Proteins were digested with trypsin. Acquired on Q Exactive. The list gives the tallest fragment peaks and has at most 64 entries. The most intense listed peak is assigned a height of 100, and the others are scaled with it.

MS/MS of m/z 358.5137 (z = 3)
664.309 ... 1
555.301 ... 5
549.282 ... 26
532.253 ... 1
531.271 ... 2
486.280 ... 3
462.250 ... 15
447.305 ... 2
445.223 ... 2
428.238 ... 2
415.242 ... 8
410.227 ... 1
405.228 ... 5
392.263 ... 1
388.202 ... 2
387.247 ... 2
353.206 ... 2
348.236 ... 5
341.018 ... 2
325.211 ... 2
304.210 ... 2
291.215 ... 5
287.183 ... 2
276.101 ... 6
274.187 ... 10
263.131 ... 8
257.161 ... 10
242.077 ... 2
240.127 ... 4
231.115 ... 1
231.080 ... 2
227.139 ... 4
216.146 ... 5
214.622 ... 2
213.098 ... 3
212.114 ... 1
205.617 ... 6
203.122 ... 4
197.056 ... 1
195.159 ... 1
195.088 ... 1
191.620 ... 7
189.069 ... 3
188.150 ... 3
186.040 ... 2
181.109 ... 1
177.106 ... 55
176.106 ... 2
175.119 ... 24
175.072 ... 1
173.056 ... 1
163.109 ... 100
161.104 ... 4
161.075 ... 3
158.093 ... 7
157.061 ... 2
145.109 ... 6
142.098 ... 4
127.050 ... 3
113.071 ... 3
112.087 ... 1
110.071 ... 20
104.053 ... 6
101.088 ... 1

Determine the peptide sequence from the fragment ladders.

The neutral mass calculated from the precursor m/z 358.5137 and charge 3+ is 1072.519 Da.

y ladder (C-terminus first), start = water + proton (19.018):
y1 175.119: +156.101 = R
y2 274.187: +99.068 = V
y3 405.228: +131.041 = M
y4 462.250: +57.022 = G
y5 549.282: +87.032 = S
y6 664.309: +115.027 = a gap consistent with D
From the last y ion to the intact peptide (MH+): 409.22 = a gap consistent with H + Q, after taking off the terminal +144.10

b ions in order from the N-terminus, measured from a proton (1.007):
b1 216.146: +215.139 = A with the terminal +144.10
b2 353.206: +137.060 = H
b3 410.227: +57.021 = G

Combined: (itraq4)-AHG[115.027 Da]SGMVR. These steps give only the mass of each gap.

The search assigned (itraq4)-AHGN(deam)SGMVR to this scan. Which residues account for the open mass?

- N(deam): calculated 115.027, observed 115.027
Total: 1072.521 Da calculated, 1072.519 Da from the precursor.

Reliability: 99%
Fragment annotation:
- imm M, 104.053
- imm H, 110.071
- imm R-NH3, 112.087
- intact tag, 145.109
- y1-NH3, 158.093
- int(GM-CO), 161.075
- int(GN(deam)), 173.056
- y1, 175.119
- b2++, 177.106
- a1, 188.150
- int(GM), 189.069
- int(HG), 195.088
- int(MV-CO), 203.122
- b3++, 205.617
- b1, 216.146
- int(MV), 231.115
- y2-NH3, 257.161
- b4++, 263.131
- y2, 274.187
- int(SGM), 276.101
- a2, 325.211
- b2, 353.206
- y3-NH3, 388.202
- y3, 405.228
- b3, 410.227
- y4-NH3, 445.223
- y4, 462.250
- y5-H2O, 531.271
- y5-NH3, 532.253
- y5, 549.282
- y6, 664.309